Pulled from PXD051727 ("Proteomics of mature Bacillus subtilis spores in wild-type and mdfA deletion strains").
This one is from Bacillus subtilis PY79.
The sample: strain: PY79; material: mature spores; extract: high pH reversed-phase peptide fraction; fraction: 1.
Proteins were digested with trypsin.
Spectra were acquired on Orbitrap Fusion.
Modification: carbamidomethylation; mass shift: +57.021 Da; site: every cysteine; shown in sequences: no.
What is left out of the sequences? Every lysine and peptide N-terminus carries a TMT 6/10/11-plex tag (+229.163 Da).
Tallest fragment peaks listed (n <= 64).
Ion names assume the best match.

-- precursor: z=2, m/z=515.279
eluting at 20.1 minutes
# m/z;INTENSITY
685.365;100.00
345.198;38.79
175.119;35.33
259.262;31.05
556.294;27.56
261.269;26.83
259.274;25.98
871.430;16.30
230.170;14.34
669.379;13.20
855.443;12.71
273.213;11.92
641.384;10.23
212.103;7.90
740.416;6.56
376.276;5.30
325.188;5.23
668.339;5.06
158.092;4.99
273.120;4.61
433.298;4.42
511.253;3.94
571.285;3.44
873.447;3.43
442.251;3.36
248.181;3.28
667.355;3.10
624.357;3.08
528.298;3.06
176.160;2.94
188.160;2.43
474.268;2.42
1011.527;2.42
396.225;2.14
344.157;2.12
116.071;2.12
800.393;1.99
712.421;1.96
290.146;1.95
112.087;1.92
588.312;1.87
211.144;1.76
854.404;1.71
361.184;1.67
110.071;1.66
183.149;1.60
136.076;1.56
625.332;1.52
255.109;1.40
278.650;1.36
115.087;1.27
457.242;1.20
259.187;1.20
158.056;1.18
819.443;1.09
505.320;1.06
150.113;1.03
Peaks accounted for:
y1: 175.119
y2: 290.146
y3: 361.184
y4: 474.268
y5: 588.312
y6: 685.365
b1: 345.198
b2: 442.251
b3: 556.294
b4: 669.379
b5: 740.416
b6: 855.443
y1-NH3: 158.092
y2-NH3: 273.120
y3-NH3: 344.157
y4-NH3: 457.242
y5-NH3: 571.285
y6-H2O: 667.355
y6-NH3: 668.339
a3: 528.298
a4: 641.384
a5: 712.421
internal PN: 212.103
internal PNL: 325.188
internal PNLA: 396.225
internal PNLAD: 511.253
immonium R-NH3: 112.087
tag ion: 230.170
Interpretation: DPNLADR, secure
Modified residues: only the fixed ones; Molecular formula: C40[13C]4H73N12[15N]O15; Monoisotopic mass: 1028.5454 Da; Share of listed intensity explained: 66%; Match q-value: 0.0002; From protein: Spore coat protein SA (cotSA, P46915); Residues: 45-51